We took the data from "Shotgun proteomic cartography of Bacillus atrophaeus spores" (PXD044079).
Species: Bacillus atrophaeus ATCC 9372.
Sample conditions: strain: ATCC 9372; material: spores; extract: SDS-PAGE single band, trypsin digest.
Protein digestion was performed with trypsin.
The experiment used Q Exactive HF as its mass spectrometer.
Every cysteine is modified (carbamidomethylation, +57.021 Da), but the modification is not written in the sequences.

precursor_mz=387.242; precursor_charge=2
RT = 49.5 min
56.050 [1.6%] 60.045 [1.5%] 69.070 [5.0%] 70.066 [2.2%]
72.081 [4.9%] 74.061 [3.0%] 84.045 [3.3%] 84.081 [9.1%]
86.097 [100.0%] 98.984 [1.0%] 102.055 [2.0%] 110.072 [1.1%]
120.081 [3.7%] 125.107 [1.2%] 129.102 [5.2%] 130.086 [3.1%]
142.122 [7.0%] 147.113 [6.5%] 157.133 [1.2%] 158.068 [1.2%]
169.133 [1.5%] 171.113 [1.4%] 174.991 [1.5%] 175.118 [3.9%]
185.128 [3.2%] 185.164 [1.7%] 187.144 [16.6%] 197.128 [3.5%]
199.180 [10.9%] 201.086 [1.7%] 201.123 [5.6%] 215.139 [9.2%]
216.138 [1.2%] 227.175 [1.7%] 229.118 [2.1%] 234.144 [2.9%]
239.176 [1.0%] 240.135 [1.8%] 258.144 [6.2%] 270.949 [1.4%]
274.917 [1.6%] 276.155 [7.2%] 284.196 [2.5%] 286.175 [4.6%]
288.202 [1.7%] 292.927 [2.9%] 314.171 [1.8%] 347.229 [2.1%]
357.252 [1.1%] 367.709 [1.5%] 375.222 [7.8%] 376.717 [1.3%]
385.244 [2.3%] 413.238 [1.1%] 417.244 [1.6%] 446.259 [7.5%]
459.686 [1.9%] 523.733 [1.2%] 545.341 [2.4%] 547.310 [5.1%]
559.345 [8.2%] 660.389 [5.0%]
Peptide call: ITLAVEK, almost certain
Modifications: none | Formula: C35H64N8O11 | Calculated monoisotopic mass: 772.4695 Da | Organism: Bacillus atrophaeus | Precursor neutral mass: 772.469 Da | Order taken from the database: none
Annotation:
72.081 → immonium V
74.061 → immonium T
84.045 → immonium E-18
84.081 → immonium K-17
86.097 → immonium L/I
102.055 → immonium E
129.102 → y1-18
130.086 → y1-17
147.113 → y1
157.133 → int. LA-28
171.113 → int. AV
185.128 → int. LA
187.144 → a2
197.128 → b2-18
201.123 → int. VE-28
215.139 → b2
229.118 → int. VE
258.144 → y2-18
276.155 → y2
284.196 → int. LAV
286.175 → int. TLA
375.222 → y3
385.244 → int. TLAV
413.238 → int. LAVE
446.259 → y4
559.345 → y5
660.389 → y6